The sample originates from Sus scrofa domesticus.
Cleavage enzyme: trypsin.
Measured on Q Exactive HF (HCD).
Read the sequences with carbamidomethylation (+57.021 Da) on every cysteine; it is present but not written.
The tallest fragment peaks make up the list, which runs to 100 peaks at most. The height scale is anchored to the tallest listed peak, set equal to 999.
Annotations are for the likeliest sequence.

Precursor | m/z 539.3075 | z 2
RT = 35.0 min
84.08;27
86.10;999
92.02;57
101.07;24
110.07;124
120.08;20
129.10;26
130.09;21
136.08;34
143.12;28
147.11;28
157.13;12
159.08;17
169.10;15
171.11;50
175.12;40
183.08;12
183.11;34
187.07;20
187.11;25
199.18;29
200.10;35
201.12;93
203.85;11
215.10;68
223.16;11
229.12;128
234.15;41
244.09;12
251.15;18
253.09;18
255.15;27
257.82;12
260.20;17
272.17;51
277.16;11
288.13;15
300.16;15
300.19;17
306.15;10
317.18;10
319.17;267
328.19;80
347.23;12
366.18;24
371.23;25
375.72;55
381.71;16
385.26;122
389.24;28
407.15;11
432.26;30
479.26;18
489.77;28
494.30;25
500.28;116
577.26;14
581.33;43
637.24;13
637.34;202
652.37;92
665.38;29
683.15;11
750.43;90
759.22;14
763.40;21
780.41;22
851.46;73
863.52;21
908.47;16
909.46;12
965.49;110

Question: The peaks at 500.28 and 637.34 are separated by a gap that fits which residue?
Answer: A difference of 137.06 is observed; it matches histidine (H), residue mass 137.06.

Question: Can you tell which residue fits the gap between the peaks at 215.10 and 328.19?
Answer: Gap of 113.09 observed, consistent with residue mass 113.08 for leucine or isoleucine (L/I).

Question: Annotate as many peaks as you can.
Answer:
175.12,y1
272.17,y2
385.26,y3
500.28,y4
637.34,y5
319.17,y5^2
750.43,y6
375.72,y6^2
863.52,y7
432.26,y7^2
489.77,y8^2
215.10,b2
328.19,b3
255.15,y2-NH3
187.11,a2
300.19,a3
201.12,internal DI-CO
223.16,internal IH-CO
229.12,internal DI
251.15,internal IH
253.09,internal HD
366.18,internal IHD
479.26,internal DIIH
86.10,L/I immonium
110.07,H immonium

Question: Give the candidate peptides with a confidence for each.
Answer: VDIIHDLPR
Probability: 99%
Competing matches: none in contention
Further peaks fit a co-eluting peptide: IGGGEYIELK [z=2] - y1 147.11, b2 171.11, y2 260.20, y3 389.24, y5 665.38, y8 908.47, y9 965.49